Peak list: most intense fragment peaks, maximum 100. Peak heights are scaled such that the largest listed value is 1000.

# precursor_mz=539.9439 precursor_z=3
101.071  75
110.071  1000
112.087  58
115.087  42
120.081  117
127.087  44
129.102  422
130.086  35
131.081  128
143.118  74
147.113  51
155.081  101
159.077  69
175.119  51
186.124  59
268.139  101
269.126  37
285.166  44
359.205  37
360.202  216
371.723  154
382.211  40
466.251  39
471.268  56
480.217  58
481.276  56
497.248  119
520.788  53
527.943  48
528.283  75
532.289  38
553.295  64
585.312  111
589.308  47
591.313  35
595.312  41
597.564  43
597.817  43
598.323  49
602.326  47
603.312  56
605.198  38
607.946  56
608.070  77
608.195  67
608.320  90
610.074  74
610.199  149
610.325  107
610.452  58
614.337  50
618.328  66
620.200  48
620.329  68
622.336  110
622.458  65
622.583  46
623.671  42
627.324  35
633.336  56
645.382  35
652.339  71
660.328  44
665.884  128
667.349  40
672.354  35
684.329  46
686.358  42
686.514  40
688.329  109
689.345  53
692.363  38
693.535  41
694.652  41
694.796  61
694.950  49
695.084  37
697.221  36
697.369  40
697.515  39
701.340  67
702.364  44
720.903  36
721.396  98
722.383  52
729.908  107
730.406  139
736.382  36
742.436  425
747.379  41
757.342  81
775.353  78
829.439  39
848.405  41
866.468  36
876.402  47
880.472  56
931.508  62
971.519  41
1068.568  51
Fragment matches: 147.113 is y1, 645.382 is y5, 742.436 is y6, 371.723 is y6++, 652.339 is y13++, 471.268 is b5, 528.283 is b6, 585.312 is b7, 688.329 is b8, 775.353 is b9, 876.402 is b10, 129.102 is y1-H2O, 130.086 is y1-NH3, 757.342 is b9-H2O, 660.328 is a8, 848.405 is a10, 112.087 is imm(R-NH3)
Possible sequences:
#1 RTGGVGGCSTPGRVWK 90%
Mass error: -6.6 ppm | Cleavages seen: 9 of 15 | Organism: Akkermansia muciniphila

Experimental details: This sample is of Akkermansia muciniphila ATCC BAA-835 origin. Sample details: strain: MucT (ATCC BAA-835); material: cells; medium: basal medium; treatment: vehicle control; time: 12 h. Enzyme used for proteolysis: trypsin. Acquisition: HCD on Orbitrap Exploris 480.